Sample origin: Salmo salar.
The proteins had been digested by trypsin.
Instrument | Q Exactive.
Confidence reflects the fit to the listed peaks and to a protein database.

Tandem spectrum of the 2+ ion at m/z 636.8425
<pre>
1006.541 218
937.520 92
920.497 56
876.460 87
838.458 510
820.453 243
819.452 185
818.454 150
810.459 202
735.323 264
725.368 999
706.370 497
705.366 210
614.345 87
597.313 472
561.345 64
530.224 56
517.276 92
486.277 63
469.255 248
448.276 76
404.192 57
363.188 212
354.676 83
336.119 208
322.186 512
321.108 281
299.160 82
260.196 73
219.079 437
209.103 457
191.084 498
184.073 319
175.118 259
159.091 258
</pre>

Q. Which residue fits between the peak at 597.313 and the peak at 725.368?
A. The step is 128.055; glutamine (Q) has residue mass 128.059 and matches it.

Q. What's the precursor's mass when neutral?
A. Evaluating 2 × (m/z − 1.00728) gives 1271.670 Da.

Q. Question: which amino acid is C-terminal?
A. It is valine (V).

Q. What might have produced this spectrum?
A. AHLFQQLVSMV
Confidence in the match: 0.99

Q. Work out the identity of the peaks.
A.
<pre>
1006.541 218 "b9-H2O"
937.520 92 "b8"
920.497 56 "b8-NH3"
876.460 87 "?"
838.458 510 "b7"
820.453 243 "?"
819.452 185 "?"
818.454 150 "?"
810.459 202 "a7"
735.323 264 "?"
725.368 999 "b6"
706.370 497 "?"
705.366 210 "?"
614.345 87 "?"
597.313 472 "b5"
561.345 64 "?"
530.224 56 "?"
517.276 92 "internal LFQQ"
486.277 63 "?"
469.255 248 "b4"
448.276 76 "?"
404.192 57 "internal FQQ"
363.188 212 "b6(2+)"
354.676 83 "b6-NH3(2+)"
336.119 208 "?"
322.186 512 "b3"
321.108 281 "?"
299.160 82 "b5(2+)"
260.196 73 "?"
219.079 437 "internal SM"
209.103 457 "b2"
191.084 498 "internal SM-CO"
184.073 319 "?"
175.118 259 "?"
159.091 258 "?"
</pre>

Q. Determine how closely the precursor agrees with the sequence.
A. The computed m/z is 636.8421; the error is therefore +0.6 ppm.

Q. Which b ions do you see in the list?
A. b2, b3, b4, b5, b6, b7 and b8.

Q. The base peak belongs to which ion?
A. That's b6 at m/z 725.368, in other words the first 6 residues (AHLFQQ), charge 1+.

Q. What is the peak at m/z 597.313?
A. Assignment for m/z 597.313: b5, i.e. the first 5 residues (AHLFQ), charge 1+.